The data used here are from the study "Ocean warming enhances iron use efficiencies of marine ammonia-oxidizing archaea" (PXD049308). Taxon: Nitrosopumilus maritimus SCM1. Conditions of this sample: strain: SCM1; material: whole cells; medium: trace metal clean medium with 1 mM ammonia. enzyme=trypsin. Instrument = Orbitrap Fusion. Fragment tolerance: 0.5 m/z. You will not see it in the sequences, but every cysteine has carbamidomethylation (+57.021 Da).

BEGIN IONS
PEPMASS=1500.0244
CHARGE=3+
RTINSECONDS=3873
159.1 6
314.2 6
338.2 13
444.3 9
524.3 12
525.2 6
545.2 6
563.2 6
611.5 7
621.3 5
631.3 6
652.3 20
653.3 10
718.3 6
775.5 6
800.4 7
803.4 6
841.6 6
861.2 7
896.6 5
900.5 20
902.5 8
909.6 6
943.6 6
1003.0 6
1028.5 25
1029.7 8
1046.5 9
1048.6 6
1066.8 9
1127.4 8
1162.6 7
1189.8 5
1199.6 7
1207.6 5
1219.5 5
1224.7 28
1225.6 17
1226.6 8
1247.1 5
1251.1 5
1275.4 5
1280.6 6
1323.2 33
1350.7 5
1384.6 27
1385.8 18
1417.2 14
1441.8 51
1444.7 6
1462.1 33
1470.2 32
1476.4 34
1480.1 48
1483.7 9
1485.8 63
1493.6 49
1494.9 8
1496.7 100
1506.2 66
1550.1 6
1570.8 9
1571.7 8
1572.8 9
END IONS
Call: GEEQVPLGIHGTTVAVDWDSCVAAGSCMSVCPVQTFQWYR - 90%
Chemical formula: C195H293N53O62S4; Explained intensity: 27%; Species: Nitrosopumilus maritimus
Interpreted peaks: {"y2": 338.2, "y3": 524.3, "y4": 652.3, "y6": 900.5, "y7": 1028.5, "y8": 1127.4, "y9": 1224.7, "y10": 1384.6, "y11": 1483.7, "y12": 1570.8, "b4": 444.3, "b19++": 1003.0, "b20++": 1046.5, "b24++": 1247.1, "y9-NH3": 1207.6, "y4 13C": 653.3, "y7 13C": 1029.7, "y9 13C": 1225.6, "y10 13C": 1385.8, "y12 13C": 1571.7}